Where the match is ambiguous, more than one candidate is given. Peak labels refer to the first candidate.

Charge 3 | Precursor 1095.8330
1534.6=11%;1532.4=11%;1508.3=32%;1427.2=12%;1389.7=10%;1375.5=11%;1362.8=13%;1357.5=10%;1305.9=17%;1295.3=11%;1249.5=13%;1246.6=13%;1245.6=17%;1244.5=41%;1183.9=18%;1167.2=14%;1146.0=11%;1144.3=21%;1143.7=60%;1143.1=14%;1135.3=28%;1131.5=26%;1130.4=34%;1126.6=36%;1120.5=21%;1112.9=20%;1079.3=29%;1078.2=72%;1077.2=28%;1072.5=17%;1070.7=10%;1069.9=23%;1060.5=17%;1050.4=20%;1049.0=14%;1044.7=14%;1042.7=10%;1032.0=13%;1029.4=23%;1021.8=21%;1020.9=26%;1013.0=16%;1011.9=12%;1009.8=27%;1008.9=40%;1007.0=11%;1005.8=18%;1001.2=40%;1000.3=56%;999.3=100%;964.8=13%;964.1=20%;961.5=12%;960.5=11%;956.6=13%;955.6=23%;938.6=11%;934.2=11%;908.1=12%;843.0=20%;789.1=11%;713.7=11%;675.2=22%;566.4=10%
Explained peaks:
  675.2 y5
  999.3 y8
  1130.4 y9
  1244.5 y10
  1357.5 y11
  934.2 b8
  1375.5 b12
  908.1 b15++
  1020.9 b17++
  1078.2 b18++
  1143.7 b19++
  1305.9 b22++
  1362.8 b23++
  955.6 y15++ or b16-H2O++
  1000.3 y8 iso1
  1131.5 y9 iso1
  1245.6 y10 iso1
Hits:
1. ADNNFN[Deamidated]KEQQNAFYEILNMPNLNEEQR with an M+1 precursor	very low
2. ADNNFNKEQQN[Deamidated]AFYEILNMPN[Deamidated]LNEEQR	very low
3. ADNNFNKEQQ[Deamidated]NAFYEILNMPNLNEEQR with an M+1 precursor	very low

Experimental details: Organisms in this study: Caenorhabditis elegans and Homo sapiens. For digestion, trypsin was used. Ion dissociation was performed by CID. Fragment m/z values are accurate only to about 0.5.